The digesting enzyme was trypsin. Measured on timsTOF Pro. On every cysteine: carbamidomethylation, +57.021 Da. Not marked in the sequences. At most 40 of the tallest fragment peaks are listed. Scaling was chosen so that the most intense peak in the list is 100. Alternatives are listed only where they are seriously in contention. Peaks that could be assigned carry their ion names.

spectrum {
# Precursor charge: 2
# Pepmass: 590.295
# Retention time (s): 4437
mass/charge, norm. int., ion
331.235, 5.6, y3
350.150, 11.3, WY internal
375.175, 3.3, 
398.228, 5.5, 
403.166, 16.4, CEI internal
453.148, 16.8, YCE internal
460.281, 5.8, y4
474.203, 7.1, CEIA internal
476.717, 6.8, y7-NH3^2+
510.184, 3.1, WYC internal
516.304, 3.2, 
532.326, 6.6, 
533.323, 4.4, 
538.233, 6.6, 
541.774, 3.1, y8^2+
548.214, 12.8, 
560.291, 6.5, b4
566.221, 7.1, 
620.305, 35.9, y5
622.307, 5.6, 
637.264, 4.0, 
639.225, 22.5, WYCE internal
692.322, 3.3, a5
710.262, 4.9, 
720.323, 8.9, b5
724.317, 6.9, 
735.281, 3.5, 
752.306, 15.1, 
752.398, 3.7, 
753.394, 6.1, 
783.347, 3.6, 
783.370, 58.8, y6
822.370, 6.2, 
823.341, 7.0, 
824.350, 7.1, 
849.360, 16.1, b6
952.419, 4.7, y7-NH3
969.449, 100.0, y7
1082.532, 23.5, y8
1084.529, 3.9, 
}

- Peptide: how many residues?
  A total of 9 residues.

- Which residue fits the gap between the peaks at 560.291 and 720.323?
  The two peaks differ by 160.032; this matches cysteine (C) with carbamidomethylation, residue mass 160.031.

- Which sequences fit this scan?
  PIWYCEIAK (prob. 99%)

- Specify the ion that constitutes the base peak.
  That's y7 at m/z 969.449, in other words the last 7 residues (WYCEIAK), charge 1+.

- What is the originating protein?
  Saposin B-type domain-containing protein (XAT740_LOCUS1918, A0A813REZ6, Adineta ricciae), residues 392 to 400 (other genes whose proteins hold it: 6).

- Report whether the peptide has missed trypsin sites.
  The peptide contains none.